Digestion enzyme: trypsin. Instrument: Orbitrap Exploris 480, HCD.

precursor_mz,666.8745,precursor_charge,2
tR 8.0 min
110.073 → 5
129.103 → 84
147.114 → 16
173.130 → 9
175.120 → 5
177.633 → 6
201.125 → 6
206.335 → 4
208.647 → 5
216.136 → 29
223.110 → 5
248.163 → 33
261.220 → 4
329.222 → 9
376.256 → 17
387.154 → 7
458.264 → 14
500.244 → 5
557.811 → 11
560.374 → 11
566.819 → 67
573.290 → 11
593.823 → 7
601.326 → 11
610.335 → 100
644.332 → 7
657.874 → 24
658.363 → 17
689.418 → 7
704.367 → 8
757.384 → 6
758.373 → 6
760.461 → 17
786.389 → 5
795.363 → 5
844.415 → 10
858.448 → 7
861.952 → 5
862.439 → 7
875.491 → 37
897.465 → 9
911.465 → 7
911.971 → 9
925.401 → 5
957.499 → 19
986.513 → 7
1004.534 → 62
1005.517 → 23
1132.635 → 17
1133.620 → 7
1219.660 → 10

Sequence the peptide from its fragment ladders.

The precursor is at m/z 666.8745, its charge is 2+, and its neutral mass is 1331.734 Da.

The y series goes from the C-terminus, and its starting value is water plus a proton (19.018):
y1 147.114: +128.096 = K
y2 248.163: +101.049 = T
y3 376.256: +128.093 = K
y5 560.374: +184.118 = a mass that would fit A + L/I
y6 689.418: +129.044 = E
y7 760.461: +71.043 = A
y8 875.491: +115.030 = D
y9 1004.534: +129.043 = E
y10 1132.635: +128.101 = K
y11 1219.660: +87.025 = S
MH+ - last y ion: 113.08 = L/I

b ladder from the N-terminus, baseline proton = 1.007:
b2 201.125: +200.118 = a mass that would fit L/I + S, or T + V
b3 329.222: +128.097 = K
b4 458.264: +129.042 = E
b5 573.290: +115.026 = D
b6 644.332: +71.042 = A
b8 844.415: +200.083 = a mass that would fit A + E
b9 957.499: +113.084 = L/I
Difference between MH+ less water and the last b ion: 357.23 = a gap of unknown composition

Across the two ladders, b 844.415 to the complement of y 560.374: 71.04 = A

Answer: the peptide is ISKEDAEALKTK, with calculated mass 1331.730 Da. The mass differences alone cannot distinguish L from I.

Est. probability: 99%
Fragment ions: 610.335: y(11)^2; 129.103: y(1)-18; 566.819: y(10)^2; 1004.534: y(9); 875.491: y(8); 248.163: y(2); 216.136: SK internal; 657.874: precursor-18^2; 957.499: b(9); 658.363: precursor-17^2; 760.461: y(7); 1132.635: y(10); 376.256: y(3); 147.114: y(1); 458.264: b(4); 573.290: b(5); 560.374: y(5); 557.811: y(10)-18^2; 601.326: y(11)-18^2; 844.415: b(8); 1219.660: y(11); 173.130: a(2); 329.222: b(3); 593.823: b(11)^2; 689.418: y(6); 387.154: DAEA internal; 644.332: b(6); 986.513: y(9)-18; 201.125: b(2)